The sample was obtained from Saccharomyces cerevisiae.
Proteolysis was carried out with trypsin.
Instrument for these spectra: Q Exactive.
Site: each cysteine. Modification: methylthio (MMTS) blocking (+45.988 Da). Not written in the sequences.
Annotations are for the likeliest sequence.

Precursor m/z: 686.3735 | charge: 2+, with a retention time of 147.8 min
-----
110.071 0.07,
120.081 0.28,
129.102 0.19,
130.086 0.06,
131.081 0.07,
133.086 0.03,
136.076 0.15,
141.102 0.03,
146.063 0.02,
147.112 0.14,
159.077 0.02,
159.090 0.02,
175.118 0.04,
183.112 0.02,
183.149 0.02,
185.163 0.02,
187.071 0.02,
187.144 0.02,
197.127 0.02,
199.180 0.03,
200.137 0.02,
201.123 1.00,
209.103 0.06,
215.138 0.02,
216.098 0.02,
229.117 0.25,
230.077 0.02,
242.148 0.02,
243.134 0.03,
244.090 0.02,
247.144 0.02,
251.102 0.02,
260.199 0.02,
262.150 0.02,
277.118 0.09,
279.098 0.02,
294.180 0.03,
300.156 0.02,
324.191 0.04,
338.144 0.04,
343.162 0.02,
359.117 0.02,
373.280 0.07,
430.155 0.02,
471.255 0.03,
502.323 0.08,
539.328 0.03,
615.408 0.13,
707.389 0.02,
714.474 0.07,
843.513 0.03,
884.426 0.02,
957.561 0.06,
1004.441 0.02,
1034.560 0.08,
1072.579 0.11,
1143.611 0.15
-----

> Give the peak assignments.
mz,ion
129.102,y1-H2O
130.086,y1-NH3
147.112,y1
159.077,internal-AD-CO
187.071,internal-AD
201.123,a2
215.138,internal-IE-CO
216.098,internal-NE-CO
229.117,b2
230.077,internal-DN
243.134,internal-IE
244.090,internal-NE
260.199,y2
300.156,b3
343.162,internal-NEV
359.117,internal-DNE
373.280,y3
430.155,internal-ADNE
502.323,y4
615.408,y5
714.474,y6
843.513,y7
957.561,y8
1072.579,y9
1143.611,y10

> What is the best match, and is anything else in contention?
- DIADNEVIELLK (99%)

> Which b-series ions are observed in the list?
b2 and b3.

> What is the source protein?
Mitochondrial inner membrane i-AAA protease supercomplex subunit YME1 (YME1, P32795), residues 657 to 668.